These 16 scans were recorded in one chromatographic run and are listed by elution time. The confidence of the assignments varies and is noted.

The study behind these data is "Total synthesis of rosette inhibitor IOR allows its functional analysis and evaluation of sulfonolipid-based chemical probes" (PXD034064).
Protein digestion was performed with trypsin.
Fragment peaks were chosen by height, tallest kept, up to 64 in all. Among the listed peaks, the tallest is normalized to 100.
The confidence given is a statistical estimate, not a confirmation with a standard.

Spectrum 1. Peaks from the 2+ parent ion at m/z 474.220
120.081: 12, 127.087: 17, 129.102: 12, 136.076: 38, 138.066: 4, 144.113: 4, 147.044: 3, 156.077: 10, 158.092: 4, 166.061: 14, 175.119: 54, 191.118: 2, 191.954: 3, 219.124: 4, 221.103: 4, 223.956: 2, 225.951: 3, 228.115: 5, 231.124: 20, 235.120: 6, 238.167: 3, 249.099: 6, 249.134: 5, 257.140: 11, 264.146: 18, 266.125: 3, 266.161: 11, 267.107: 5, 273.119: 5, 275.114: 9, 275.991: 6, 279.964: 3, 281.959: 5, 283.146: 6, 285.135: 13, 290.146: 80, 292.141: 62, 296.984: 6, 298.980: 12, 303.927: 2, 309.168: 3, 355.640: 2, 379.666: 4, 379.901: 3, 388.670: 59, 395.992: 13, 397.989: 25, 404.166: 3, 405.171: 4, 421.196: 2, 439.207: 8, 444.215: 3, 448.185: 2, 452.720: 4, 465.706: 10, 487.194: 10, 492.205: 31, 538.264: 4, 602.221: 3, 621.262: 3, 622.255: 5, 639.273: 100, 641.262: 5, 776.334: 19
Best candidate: K[+43.0058]HFSDDR
Estimated probability: 85%
Close rivals: anything else - 15%
Molecular formula: C39H58N14O14; Calculated mass: 946.4257 Da; Intensity explained: 61%; Protein's organism: Salpingoeca rosetta; Measured neutral mass: 946.425 Da
Peak identities: 120.081 (imm(F)); 144.113 (a1); 158.092 (y1-NH3); 175.119 (y1); 257.140 (int HF-CO); 273.119 (y2-NH3); 285.135 (int HF); 290.146 (y2); 292.141 (b2-NH3); 309.168 (b2); 379.666 (y6-H2O(2+)); 388.670 (y6(2+)); 405.171 (y3); 439.207 (b3-NH3); 465.706 (parent-NH3(2+)); 487.194 (int HFSD); 492.205 (y4); 621.262 (y5-H2O); 639.273 (y5); 641.262 (b5-NH3); 776.334 (y6)

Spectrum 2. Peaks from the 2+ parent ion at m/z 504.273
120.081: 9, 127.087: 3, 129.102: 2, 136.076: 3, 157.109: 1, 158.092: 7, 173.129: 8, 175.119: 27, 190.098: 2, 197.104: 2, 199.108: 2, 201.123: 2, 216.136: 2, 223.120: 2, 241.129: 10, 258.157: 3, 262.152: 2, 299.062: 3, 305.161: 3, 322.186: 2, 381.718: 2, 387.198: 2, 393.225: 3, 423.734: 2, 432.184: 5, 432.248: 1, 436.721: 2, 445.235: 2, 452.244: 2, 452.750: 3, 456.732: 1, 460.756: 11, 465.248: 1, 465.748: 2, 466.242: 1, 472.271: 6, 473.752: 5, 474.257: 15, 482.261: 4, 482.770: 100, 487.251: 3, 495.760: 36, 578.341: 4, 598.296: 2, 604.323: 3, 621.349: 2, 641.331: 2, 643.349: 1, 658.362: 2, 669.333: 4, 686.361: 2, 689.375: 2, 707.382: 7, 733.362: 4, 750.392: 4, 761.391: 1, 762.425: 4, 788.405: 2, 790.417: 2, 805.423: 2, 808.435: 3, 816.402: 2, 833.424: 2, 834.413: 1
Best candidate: TREGK[+43.0058]AFR
Estimated probability: 85%
Close rivals: anything else - 15%
Molecular formula: C42H70N16O13; Calculated mass: 1006.5308 Da; Intensity explained: 37%; Protein's organism: Salpingoeca rosetta; Measured neutral mass: 1006.531 Da
Peak identities: 120.081 (imm(F)); 157.109 (y1-H2O); 158.092 (y1-NH3); 175.119 (y1); 241.129 (b2-NH3); 258.157 (b2); 305.161 (y2-NH3); 322.186 (y2); 387.198 (b3); 393.225 (y3); 445.235 (y7-NH3(2+)); 495.760 (parent-NH3(2+)); 598.296 (b5-NH3); 604.323 (y5-NH3); 621.349 (y5); 658.362 (a6); 669.333 (b6-NH3); 686.361 (b6); 733.362 (y6-NH3); 750.392 (y6); 816.402 (b7-NH3); 833.424 (b7)

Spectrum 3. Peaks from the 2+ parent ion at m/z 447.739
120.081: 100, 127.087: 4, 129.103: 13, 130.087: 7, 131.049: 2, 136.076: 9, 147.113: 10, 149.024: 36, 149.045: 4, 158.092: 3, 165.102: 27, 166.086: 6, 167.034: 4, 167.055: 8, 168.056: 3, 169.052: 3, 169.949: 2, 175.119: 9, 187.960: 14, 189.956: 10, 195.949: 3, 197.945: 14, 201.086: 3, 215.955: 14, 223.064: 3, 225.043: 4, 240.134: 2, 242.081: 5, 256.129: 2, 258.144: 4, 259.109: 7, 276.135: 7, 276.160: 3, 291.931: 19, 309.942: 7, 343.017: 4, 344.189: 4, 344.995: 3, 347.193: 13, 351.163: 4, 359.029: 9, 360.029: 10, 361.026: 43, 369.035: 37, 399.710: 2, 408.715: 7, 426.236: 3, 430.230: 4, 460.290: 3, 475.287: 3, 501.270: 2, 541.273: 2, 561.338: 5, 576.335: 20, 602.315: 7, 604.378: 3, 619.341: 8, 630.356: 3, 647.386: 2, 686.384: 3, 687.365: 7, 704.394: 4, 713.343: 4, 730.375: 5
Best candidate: FQTK[+43.0058]AEK
Estimated probability: 35%
Close rivals: [+43.0058]-FQTKAEK - 25%; anything else - 40%
The fragments leave the site open.
Measured neutral mass: 893.463 Da
Peak identities, assuming the first: 120.081 (imm(F)); 129.103 (y1-H2O); 130.087 (y1-NH3); 147.113 (y1); 258.144 (y2-H2O); 259.109 (b2-NH3); 276.135 (b2); 347.193 (y3); 501.270 (y4-NH3); 602.315 (y5-NH3); 619.341 (y5); 730.375 (y6-NH3)

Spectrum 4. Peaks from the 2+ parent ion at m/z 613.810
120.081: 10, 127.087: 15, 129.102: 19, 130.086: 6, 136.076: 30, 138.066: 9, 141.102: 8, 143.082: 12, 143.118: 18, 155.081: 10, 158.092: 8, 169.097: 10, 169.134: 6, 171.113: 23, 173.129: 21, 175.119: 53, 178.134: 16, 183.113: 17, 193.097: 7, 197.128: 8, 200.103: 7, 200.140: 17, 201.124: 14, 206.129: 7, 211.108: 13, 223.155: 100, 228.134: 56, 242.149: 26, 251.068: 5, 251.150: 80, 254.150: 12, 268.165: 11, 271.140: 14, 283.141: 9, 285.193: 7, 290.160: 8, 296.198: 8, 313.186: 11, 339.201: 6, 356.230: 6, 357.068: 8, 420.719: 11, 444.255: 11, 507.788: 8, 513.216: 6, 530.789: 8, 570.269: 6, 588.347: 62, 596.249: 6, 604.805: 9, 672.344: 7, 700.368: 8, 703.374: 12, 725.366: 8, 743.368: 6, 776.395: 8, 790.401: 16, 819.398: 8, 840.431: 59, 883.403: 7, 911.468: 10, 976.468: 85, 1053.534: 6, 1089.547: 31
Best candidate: HLGESN[+0.9840]NVSIR
Estimated probability: 95%
Molecular formula: C50H83N17O19; Calculated mass: 1225.6051 Da; Intensity explained: 49%; Protein's organism: Salpingoeca rosetta; Measured neutral mass: 1225.605 Da
Peak identities: 143.118 (int LG-CO); 158.092 (y1-NH3); 171.113 (int LG); 173.129 (int SI-CO); 175.119 (y1); 183.113 (int SI-H2O); 201.124 (int SI); 223.155 (a2); 251.150 (b2); 290.160 (b3-H2O); 588.347 (y5); 604.805 (parent-H2O(2+)); 703.374 (y6); 790.401 (y7); 976.468 (y9); 1089.547 (y10)

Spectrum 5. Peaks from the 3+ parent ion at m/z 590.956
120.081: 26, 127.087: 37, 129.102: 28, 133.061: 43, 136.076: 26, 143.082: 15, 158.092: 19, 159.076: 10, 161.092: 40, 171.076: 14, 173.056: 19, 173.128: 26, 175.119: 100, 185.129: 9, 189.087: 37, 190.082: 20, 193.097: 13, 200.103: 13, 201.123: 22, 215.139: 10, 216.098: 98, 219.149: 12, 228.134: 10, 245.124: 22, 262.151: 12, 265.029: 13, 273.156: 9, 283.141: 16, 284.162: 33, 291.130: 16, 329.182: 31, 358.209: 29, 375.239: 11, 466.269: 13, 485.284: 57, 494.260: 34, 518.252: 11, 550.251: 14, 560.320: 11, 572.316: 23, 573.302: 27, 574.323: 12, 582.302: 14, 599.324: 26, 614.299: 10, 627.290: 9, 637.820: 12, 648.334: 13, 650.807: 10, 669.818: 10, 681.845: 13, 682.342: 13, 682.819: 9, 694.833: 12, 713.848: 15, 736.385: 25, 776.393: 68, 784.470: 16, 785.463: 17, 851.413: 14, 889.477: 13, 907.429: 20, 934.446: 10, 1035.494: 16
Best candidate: TSLAQK[+43.0058]TM[+15.9949]DHNPNVR
Estimated probability: 65%
Close rivals: anything else - 35%
Measured neutral mass: 1769.846 Da
Peak identities: 158.092 (y1-NH3); 161.092 (a2); 171.076 (b2-H2O); 175.119 (y1); 189.087 (b2); 284.162 (b3-H2O); 485.284 (y4); 518.252 (y9-CH4SO(2+)); 550.251 (y9(2+)); 582.302 (y5-NH3); 599.324 (y5); 627.290 (y10-NH3(2+)); 736.385 (y6); 851.413 (y7); 934.446 (y8-CH4SO); 1035.494 (y9-CH4SO)

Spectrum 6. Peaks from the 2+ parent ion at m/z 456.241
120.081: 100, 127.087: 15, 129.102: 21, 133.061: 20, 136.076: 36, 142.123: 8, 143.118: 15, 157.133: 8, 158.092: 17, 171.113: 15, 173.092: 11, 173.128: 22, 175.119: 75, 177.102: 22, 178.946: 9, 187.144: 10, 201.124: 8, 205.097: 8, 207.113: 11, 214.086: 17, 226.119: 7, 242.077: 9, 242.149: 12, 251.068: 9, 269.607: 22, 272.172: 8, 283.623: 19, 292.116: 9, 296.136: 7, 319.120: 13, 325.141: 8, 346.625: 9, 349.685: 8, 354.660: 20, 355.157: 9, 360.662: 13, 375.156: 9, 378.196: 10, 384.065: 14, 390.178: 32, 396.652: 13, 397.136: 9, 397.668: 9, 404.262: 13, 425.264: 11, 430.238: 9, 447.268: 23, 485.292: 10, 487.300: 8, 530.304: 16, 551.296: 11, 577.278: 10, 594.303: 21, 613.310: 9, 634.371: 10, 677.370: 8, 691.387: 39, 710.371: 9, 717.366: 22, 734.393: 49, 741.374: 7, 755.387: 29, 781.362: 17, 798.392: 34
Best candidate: IGFM[+15.9949]TK[+43.0058]R
Estimated probability: 90%
Molecular formula: C39H66N12O11S; Calculated mass: 910.4695 Da; Intensity explained: 38%; Protein's organism: Salpingoeca rosetta; Measured neutral mass: 910.467 Da
Peak identities: 120.081 (imm(F)); 143.118 (a2); 158.092 (y1-NH3); 171.113 (b2); 175.119 (y1); 430.238 (y3-NH3); 447.268 (y3); 530.304 (y4-CH4SO); 577.278 (y4-NH3); 594.303 (y4); 677.370 (y5-CH4SO); 734.393 (y6-CH4SO); 741.374 (y5); 781.362 (y6-NH3); 798.392 (y6)

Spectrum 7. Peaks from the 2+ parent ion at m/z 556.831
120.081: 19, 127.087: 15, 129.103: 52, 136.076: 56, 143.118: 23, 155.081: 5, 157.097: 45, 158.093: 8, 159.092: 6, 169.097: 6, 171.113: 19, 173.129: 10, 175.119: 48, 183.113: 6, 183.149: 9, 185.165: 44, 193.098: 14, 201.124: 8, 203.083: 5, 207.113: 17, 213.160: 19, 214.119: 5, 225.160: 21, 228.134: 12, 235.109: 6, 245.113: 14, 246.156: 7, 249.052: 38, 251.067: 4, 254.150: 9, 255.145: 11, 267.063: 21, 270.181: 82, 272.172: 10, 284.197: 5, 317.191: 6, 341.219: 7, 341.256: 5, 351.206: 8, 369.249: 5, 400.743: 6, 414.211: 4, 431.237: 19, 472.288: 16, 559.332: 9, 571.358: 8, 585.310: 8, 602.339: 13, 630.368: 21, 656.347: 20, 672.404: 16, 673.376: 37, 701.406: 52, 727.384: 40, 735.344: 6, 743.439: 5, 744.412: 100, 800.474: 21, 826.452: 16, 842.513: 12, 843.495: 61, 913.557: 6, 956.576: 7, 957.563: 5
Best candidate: GVLVAAK[+43.0058]NAAR
Estimated probability: 90%
Molecular formula: C47H85N17O14; Calculated mass: 1111.6462 Da; Intensity explained: 51%; Protein's organism: Salpingoeca rosetta; Measured neutral mass: 1111.647 Da
Peak identities: 129.103 (a2); 143.118 (int VA-CO); 157.097 (b2); 158.093 (y1-NH3); 171.113 (int VA); 175.119 (y1); 185.165 (int VL-CO); 213.160 (int VL); 246.156 (y2); 270.181 (b3); 284.197 (int LVA); 317.191 (y3); 341.256 (a4); 369.249 (b4); 414.211 (y4-NH3); 431.237 (y4); 585.310 (y5-NH3); 602.339 (y5); 656.347 (y6-NH3); 673.376 (y6); 727.384 (y7-NH3); 744.412 (y7); 826.452 (y8-NH3)

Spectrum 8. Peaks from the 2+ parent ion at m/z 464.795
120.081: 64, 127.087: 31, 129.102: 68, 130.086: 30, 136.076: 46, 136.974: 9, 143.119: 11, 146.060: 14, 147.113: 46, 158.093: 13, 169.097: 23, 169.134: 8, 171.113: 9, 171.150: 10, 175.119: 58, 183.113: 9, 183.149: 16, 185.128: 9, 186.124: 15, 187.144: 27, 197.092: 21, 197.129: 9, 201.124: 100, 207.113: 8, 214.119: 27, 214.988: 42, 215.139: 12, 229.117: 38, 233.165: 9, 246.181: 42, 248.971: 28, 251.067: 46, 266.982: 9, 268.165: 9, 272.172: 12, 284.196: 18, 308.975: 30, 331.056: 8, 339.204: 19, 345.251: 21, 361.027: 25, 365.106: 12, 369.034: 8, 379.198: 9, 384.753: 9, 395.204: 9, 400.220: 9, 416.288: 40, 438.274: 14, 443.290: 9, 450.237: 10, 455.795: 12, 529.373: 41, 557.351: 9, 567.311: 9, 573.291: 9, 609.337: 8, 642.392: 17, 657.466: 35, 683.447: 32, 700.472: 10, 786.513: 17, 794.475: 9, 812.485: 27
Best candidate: VEK[+43.0058]LAVVK
Estimated probability: 90%
Molecular formula: C42H77N11O12; Calculated mass: 927.5753 Da; Intensity explained: 38%; Measured neutral mass: 927.575 Da
Peak identities: 129.102 (y1-H2O); 130.086 (y1-NH3); 147.113 (y1); 201.124 (a2); 229.117 (b2); 246.181 (y2); 284.196 (int LAV); 345.251 (y3); 400.220 (b3); 416.288 (y4); 455.795 (parent-H2O(2+)); 529.373 (y5); 567.311 (b5-NH3); 683.447 (y6-NH3); 700.472 (y6); 812.485 (y7-NH3)

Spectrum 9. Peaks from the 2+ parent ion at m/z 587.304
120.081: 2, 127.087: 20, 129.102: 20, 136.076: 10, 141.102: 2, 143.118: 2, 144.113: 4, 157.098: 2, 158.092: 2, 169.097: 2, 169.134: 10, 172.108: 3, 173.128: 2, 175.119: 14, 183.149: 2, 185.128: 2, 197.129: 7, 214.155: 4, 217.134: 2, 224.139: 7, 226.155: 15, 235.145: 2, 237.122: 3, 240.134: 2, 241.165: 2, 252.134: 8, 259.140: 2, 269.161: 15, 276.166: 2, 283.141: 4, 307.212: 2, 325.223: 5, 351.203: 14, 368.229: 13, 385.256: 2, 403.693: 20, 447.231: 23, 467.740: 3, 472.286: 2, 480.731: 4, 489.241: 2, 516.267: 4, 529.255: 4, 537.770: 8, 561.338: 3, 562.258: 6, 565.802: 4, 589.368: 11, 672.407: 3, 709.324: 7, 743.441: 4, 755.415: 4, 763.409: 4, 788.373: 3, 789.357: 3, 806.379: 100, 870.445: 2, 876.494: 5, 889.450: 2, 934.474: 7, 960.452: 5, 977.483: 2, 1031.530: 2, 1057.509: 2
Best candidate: VPK[+43.0058]PFDGNTR
Estimated probability: 85%
Close rivals: [+43.0058]-VPKPFDGNTR - 5%
The fragments leave the site open.
Molecular formula: C51H80N16O16; Calculated mass: 1172.5938 Da; Intensity explained: 60%; Protein's organism: Salpingoeca rosetta; Measured neutral mass: 1172.593 Da
Peak identities, assuming the first: 120.081 (imm(F)); 158.092 (y1-NH3); 169.134 (a2); 175.119 (y1); 197.129 (b2); 241.165 (int PK[+43.0058]-CO); 259.140 (y2-NH3); 269.161 (int PK[+43.0058]); 276.166 (y2); 351.203 (b3-NH3); 368.229 (b3); 403.693 (y7(2+)); 447.231 (y4); 480.731 (y8-NH3(2+)); 489.241 (y8(2+)); 529.255 (y9-NH3(2+)); 537.770 (y9(2+)); 562.258 (y5); 709.324 (y6); 788.373 (y7-H2O); 789.357 (y7-NH3); 806.379 (y7); 960.452 (y8-NH3); 977.483 (y8); 1057.509 (y9-NH3)

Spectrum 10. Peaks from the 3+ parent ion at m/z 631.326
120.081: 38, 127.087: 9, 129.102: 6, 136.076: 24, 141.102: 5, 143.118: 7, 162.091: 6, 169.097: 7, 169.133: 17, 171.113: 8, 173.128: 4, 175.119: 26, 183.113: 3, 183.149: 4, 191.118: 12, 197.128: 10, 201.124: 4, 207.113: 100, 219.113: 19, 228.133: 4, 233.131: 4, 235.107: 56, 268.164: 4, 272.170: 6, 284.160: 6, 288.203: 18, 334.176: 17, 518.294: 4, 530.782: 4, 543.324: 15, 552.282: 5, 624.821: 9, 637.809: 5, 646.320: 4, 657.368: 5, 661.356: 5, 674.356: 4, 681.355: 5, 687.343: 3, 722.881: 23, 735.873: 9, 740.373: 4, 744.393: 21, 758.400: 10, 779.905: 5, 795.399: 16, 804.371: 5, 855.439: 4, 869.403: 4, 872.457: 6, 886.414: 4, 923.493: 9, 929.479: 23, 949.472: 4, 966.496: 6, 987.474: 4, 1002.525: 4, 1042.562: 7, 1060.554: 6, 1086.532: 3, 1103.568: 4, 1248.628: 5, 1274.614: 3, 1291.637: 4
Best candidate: unknown
Measured neutral mass: 1890.956 Da

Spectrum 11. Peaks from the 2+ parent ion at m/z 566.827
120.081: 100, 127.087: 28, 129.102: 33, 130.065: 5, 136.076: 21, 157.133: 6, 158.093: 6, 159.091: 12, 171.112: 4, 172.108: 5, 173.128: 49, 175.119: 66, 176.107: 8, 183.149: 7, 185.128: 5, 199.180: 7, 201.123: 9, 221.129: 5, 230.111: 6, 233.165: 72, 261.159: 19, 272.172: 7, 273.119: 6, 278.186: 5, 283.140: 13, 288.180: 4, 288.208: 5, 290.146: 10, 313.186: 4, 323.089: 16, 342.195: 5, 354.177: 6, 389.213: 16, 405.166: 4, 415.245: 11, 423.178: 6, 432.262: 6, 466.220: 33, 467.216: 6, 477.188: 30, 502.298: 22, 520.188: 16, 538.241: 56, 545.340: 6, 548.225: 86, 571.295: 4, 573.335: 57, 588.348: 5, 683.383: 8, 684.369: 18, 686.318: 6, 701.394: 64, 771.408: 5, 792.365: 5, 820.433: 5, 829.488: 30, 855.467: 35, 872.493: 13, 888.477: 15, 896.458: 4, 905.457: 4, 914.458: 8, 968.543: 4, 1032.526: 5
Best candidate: FLK[+43.0058]QAIVDR
Estimated probability: 90%
Molecular formula: C51H85N15O14; Calculated mass: 1131.6400 Da; Intensity explained: 47%; Protein's organism: Salpingoeca rosetta; Measured neutral mass: 1131.639 Da
Peak identities: 120.081 (imm(F)); 157.133 (int AI-CO); 158.093 (y1-NH3); 175.119 (y1); 185.128 (int AI); 233.165 (a2); 261.159 (b2); 273.119 (y2-NH3); 290.146 (y2); 313.186 (int QAI); 342.195 (y6-H2O(2+)); 389.213 (y3); 432.262 (b3); 502.298 (y4); 573.335 (y5); 683.383 (y6-H2O); 684.369 (y6-NH3); 701.394 (y6); 855.467 (y7-NH3); 872.493 (y7); 968.543 (y8-NH3)

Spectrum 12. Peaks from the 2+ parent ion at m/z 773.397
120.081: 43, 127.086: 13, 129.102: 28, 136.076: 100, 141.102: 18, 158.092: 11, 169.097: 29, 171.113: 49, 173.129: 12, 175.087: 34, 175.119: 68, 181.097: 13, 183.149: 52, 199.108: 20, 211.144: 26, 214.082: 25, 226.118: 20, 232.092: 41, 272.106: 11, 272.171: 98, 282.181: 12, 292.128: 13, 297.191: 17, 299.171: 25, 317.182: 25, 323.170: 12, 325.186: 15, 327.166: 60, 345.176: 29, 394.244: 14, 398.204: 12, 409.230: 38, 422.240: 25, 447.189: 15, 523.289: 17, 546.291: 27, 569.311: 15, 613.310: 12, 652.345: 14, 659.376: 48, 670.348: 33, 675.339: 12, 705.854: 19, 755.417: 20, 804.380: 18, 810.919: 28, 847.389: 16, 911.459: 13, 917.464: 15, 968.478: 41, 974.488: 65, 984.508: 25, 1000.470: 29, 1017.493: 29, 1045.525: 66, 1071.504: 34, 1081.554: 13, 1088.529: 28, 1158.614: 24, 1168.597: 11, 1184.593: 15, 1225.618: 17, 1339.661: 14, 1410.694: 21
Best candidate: unknown
Measured neutral mass: 1544.779 Da

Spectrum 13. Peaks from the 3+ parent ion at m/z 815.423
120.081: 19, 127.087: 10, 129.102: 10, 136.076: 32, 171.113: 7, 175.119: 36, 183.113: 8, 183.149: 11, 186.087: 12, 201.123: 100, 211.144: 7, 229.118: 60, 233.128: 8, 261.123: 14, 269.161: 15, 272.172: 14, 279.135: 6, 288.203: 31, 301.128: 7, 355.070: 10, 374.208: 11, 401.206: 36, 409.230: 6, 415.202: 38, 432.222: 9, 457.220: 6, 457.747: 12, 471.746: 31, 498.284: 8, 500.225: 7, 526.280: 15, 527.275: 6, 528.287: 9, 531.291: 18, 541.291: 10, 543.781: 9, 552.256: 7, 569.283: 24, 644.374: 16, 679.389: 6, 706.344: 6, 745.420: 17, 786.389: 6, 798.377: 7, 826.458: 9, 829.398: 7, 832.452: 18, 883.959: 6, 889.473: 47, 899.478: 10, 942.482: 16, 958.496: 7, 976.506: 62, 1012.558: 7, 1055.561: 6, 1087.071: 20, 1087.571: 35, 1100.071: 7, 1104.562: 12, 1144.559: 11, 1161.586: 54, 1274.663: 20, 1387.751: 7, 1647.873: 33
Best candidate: VEPK[+43.0058]YHPYIIGQSGSTINEIR
Estimated probability: 90%
Molecular formula: C109H170N30O34; Calculated mass: 2443.2496 Da; Intensity explained: 63%; Protein's organism: Salpingoeca rosetta; Measured neutral mass: 2443.247 Da
Peak identities: 136.076 (imm(Y)); 171.113 (int IG); 175.119 (y1); 186.087 (int GQ); 201.123 (a2); 229.118 (b2); 233.128 (int PY-CO); 261.123 (int PY); 269.161 (int PK[+43.0058]); 288.203 (y2); 301.128 (int YH); 374.208 (int PYI); 432.222 (int PK[+43.0058]Y); 531.291 (y4); 543.781 (y10-H2O(2+)); 569.283 (int PK[+43.0058]YH); 644.374 (y5); 745.420 (y6); 829.398 (int PK[+43.0058]YHPY); 832.452 (y7); 883.959 (y16-H2O(2+)); 889.473 (y8); 958.496 (y9-H2O); 976.506 (y9); 1100.071 (y19-NH3(2+)); 1104.562 (y10); 1144.559 (y11-NH3); 1161.586 (y11); 1274.663 (y12); 1387.751 (y13); 1647.873 (y15)

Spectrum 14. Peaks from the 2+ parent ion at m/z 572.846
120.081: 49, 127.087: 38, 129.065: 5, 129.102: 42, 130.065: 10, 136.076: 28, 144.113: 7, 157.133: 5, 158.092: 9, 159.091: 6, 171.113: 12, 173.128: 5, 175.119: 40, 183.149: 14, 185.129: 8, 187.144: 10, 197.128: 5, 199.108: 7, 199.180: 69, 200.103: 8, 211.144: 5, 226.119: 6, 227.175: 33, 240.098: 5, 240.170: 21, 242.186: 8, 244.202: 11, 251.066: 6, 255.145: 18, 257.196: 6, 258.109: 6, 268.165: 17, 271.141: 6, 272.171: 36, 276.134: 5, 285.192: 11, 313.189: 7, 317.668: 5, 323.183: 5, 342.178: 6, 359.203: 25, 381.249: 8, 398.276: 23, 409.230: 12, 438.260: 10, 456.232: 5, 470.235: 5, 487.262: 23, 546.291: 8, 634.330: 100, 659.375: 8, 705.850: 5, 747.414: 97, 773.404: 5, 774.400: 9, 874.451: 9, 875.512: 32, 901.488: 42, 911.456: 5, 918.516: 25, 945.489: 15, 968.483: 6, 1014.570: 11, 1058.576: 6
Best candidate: ILK[+43.0058]IFQSPR
Estimated probability: 90%
Molecular formula: C53H89N15O13; Calculated mass: 1143.6764 Da; Intensity explained: 59%; Protein's organism: Salpingoeca rosetta; Measured neutral mass: 1143.677 Da
Peak identities: 120.081 (imm(F)); 158.092 (y1-NH3); 175.119 (y1); 199.180 (a2); 227.175 (b2); 255.145 (y2-NH3); 257.196 (int LK[+43.0058]-CO); 272.171 (y2); 276.134 (int FQ); 285.192 (int LK[+43.0058]); 317.668 (y5(2+)); 342.178 (y3-NH3); 359.203 (y3); 381.249 (b3-NH3); 398.276 (b3); 470.235 (y4-NH3); 487.262 (y4); 634.330 (y5); 747.414 (y6); 901.488 (y7-NH3); 918.516 (y7); 1014.570 (y8-NH3)

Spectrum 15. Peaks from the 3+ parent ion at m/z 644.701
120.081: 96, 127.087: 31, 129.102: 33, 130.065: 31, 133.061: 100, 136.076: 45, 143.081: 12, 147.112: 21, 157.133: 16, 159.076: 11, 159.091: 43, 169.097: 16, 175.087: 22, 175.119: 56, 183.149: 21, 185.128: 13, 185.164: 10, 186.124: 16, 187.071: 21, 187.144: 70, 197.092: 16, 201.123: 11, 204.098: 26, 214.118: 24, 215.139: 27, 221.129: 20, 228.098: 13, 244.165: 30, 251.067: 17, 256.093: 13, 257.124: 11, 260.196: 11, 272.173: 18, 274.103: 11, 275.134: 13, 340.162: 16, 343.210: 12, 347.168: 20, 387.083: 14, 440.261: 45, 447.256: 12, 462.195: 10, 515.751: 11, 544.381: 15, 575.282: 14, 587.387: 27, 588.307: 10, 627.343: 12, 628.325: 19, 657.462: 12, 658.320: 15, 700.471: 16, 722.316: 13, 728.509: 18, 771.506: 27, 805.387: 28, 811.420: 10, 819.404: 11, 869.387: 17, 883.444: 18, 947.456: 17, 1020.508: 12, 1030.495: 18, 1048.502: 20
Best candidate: FTLRDEGQTLAIGK[+43.0058]VLK
Estimated probability: 85%
Close rivals: anything else - 15%
Molecular formula: C86H146N24O26; Calculated mass: 1931.0840 Da; Intensity explained: 24%; Protein's organism: Salpingoeca rosetta; Measured neutral mass: 1931.081 Da
Peak identities: 120.081 (imm(F)); 129.102 (y1-H2O); 147.112 (y1); 221.129 (a2); 260.196 (y2); 515.751 (b9-H2O(2+)); 587.387 (y5); 700.471 (y6); 771.506 (y7); 819.404 (b7); 947.456 (b8); 1020.508 (a9); 1030.495 (b9-H2O); 1048.502 (b9)

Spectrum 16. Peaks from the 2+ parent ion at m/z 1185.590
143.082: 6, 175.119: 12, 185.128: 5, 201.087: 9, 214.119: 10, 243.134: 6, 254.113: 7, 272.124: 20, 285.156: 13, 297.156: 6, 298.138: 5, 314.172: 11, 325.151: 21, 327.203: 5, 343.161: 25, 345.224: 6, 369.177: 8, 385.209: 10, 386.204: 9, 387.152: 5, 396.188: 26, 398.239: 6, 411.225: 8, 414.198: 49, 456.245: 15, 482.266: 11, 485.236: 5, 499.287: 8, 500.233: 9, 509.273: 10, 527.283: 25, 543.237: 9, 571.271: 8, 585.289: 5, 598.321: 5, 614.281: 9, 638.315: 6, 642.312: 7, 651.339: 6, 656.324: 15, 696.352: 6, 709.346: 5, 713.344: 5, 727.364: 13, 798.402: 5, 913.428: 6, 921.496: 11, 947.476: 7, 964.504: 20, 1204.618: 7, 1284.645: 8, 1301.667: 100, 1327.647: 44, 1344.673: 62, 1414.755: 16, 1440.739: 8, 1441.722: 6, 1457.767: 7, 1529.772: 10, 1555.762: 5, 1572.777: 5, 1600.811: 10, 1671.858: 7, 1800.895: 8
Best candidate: no confident match
Measured neutral mass: 2369.165 Da